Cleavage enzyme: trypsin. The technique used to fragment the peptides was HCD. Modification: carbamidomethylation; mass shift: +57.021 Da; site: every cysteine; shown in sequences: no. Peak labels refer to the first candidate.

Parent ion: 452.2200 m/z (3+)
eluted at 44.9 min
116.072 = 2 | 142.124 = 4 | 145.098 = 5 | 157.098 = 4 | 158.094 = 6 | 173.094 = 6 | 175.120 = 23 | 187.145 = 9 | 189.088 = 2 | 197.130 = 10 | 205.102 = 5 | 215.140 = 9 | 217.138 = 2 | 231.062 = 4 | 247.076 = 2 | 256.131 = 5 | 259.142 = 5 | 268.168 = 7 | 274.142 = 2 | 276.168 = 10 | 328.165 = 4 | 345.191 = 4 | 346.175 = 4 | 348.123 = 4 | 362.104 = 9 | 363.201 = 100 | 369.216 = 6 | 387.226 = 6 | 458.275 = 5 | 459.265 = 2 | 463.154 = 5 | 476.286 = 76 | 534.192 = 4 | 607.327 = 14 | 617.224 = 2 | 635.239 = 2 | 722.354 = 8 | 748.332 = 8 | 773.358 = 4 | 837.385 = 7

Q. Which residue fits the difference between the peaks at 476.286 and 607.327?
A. They sit 131.041 apart, and that matches methionine (M) (residue mass 131.040).

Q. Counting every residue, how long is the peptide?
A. 12 amino acid residues.

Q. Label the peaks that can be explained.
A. 145.098 [internal TA-CO]; 158.094 [y1-NH3+]; 173.094 [internal TA]; 175.120 [y1+]; 187.145 [a2+]; 189.088 [internal ST]; 197.130 [b2-H2O+]; 215.140 [b2+]; 231.062 [internal DD]; 247.076 [internal MD]; 256.131 [internal TAT-H2O]; 259.142 [y2-NH3+]; 268.168 [b3-H2O+]; 274.142 [internal TAT]; 276.168 [y2+]; 345.191 [y3-H2O+]; 346.175 [y3-NH3+]; 348.123 [internal TMD]; 362.104 [internal MDD]; 363.201 [y3+]; 369.216 [b4-H2O+]; 387.226 [b4+]; 458.275 [y4-H2O+]; 463.154 [internal TMDD]; 476.286 [y4+]; 607.327 [y5+]; 722.354 [y6+]; 837.385 [y7+]

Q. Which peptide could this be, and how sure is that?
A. ITATMDDMLSTR (99%)

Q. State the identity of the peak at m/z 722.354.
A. The m/z 722.354 peak is y6+, meaning the last 6 residues (DMLSTR), charge 1+.

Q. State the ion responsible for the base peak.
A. The ion y3+ gives the peak at m/z 363.201; it corresponds to the last 3 residues (STR), charge 1+.